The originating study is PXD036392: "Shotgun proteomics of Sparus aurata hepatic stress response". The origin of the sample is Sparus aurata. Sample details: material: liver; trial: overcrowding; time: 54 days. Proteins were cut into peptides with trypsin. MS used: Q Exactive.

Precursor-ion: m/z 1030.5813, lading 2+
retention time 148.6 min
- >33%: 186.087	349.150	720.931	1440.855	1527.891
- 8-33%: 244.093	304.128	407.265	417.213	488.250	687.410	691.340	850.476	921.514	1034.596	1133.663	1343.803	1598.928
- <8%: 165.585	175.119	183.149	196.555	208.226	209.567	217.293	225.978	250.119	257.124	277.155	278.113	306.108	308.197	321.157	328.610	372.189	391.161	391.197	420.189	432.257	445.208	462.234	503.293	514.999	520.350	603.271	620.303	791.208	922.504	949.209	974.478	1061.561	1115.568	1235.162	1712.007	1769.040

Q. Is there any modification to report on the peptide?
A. Negative.

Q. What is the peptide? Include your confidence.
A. ANYLASPPLVIAYAIAGTVR (confident, 99%)

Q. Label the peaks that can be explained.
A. 175.119 -> y1+, 186.087 -> b2+, 250.119 -> internal NY-CO, 277.155 -> internal YL, 278.113 -> internal NY, 308.197 -> internal PPL, 321.157 -> a3+, 349.150 -> b3+, 391.197 -> internal NYL, 407.265 -> internal PPLV, 432.257 -> y4+, 445.208 -> b4-NH3+, 462.234 -> b4+, 503.293 -> y5+, 520.350 -> internal PPLVI, 603.271 -> b6-NH3+, 620.303 -> b6+, 687.410 -> y7+, 720.931 -> y14++, 850.476 -> y8+, 921.514 -> y9+, 1034.596 -> y10+, 1133.663 -> y11+, 1343.803 -> y13+, 1440.855 -> y14+, 1527.891 -> y15+, 1598.928 -> y16+, 1712.007 -> y17+